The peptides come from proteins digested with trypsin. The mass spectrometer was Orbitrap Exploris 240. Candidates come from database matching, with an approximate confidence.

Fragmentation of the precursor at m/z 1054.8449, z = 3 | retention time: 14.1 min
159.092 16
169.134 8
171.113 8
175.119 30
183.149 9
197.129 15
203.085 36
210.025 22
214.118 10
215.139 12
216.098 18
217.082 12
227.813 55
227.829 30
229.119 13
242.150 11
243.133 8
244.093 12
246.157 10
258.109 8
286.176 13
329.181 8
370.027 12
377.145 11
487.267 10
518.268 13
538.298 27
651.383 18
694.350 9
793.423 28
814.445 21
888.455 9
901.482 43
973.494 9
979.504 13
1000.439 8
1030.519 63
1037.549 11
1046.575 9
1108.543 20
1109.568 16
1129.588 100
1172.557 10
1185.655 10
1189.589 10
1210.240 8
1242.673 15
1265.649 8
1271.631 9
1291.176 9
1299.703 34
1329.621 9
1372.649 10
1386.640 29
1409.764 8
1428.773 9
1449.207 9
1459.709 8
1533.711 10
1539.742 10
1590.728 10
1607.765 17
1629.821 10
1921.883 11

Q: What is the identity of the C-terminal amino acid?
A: Arginine, symbol R.

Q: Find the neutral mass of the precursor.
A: That works out to 3161.513 Da: (m/z − 1.00728) × 3.

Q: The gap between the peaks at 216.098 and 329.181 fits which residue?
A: Gap 113.083: leucine or isoleucine (L/I), residue mass 113.084.

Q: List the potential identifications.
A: SQILDHVWEYDFGGDTGIVESYISYLR [99%]

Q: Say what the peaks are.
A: y9 = 1129.59, y8 = 1030.52, y7 = 901.48, y11 = 1299.70, y1 = 175.12, b11 = 1386.64, b7 = 793.42, y4 = 538.30, y6 = 814.45, b9 = 1108.54, y5 = 651.38, b2 = 216.10, imm(W) = 159.09, y10 = 1242.67, int LD = 229.12, b8 = 979.50, int DT = 217.08, int DFGG = 377.15, int QI = 242.15, b13 = 1590.73, b12 = 1533.71, y15 = 1629.82, b6 = 694.35, int GI = 171.11, b3 = 329.18